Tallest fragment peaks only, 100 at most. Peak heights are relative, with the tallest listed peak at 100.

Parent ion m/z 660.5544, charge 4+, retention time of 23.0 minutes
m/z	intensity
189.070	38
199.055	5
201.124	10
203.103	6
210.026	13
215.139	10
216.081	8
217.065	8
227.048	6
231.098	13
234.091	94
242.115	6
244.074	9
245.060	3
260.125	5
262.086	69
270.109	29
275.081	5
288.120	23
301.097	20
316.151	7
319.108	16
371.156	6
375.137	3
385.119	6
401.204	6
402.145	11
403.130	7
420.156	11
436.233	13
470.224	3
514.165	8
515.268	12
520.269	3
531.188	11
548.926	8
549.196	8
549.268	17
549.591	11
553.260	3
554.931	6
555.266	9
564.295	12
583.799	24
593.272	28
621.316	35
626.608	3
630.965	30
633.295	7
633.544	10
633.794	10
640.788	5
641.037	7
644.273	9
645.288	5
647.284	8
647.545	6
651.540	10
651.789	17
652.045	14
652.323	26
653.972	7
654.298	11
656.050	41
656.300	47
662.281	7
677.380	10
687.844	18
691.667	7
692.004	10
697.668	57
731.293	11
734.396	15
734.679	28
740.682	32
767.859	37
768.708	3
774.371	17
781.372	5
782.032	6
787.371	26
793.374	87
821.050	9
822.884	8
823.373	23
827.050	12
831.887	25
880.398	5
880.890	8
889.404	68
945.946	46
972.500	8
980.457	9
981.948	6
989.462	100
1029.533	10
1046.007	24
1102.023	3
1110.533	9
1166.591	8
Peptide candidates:
  C[Carbamidomethyl]TGTELSLDQC[Carbamidomethyl]AHHGTHITC[Carbamidomethyl]K[Carbamidomethyl]R, probability 65%
  C[Carbamidomethyl]TGTELSLDQC[Carbamidomethyl]AHHGTH[Carbamidomethyl]ITC[Carbamidomethyl]KR, probability 5%
Too few site-determining ions to place the modification firmly.
Labelled peaks for the first candidate:
201.124 internal LS
203.103 internal TE-CO
215.139 internal IT
231.098 internal TE
234.091 a(2)
242.115 internal TGT-H2O
244.074 b(2)-H2O
260.125 internal TGT
262.086 b(2)
270.109 internal GTE-H2O
288.120 internal GTE
301.097 b(3)-H2O
316.151 internal SLD
319.108 b(3)
401.204 internal GTEL
402.145 b(4)-H2O
420.156 b(4)
436.233 y(6)++
515.268 y(8)++
520.269 y(3)
531.188 b(5)-H2O
549.196 b(5)
554.931 y(13)+++
555.266 y(13)+++ 13C
583.799 y(9)++
593.272 y(14)+++
621.316 y(4)
630.965 y(15)+++
644.273 b(6)-H2O
652.323 y(10)++
656.050 p-H2O++++
656.300 p-NH3++++
662.281 b(6)
687.844 y(11)++
697.668 y(17)+++
731.293 b(7)-H2O
734.396 y(5)
740.682 y(18)+++
767.859 y(12)++
774.371 y(19)+++
793.374 y(20)+++
822.884 y(13)-H2O++
823.373 y(13)-NH3++
827.050 y(21)+++
831.887 y(13)++
880.398 y(14)-H2O++
880.890 y(14)-NH3++
889.404 y(14)++
945.946 y(15)++
972.500 y(7)
980.457 y(16)-H2O++
989.462 y(16)++
1029.533 y(8)
1046.007 y(17)++
1102.023 y(18)-NH3++
1110.533 y(18)++
1166.591 y(9)

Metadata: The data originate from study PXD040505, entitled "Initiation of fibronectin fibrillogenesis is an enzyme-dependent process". Sample source (organism): Homo sapiens. The digestion used trypsin. For these spectra the fragmentation method was HCD.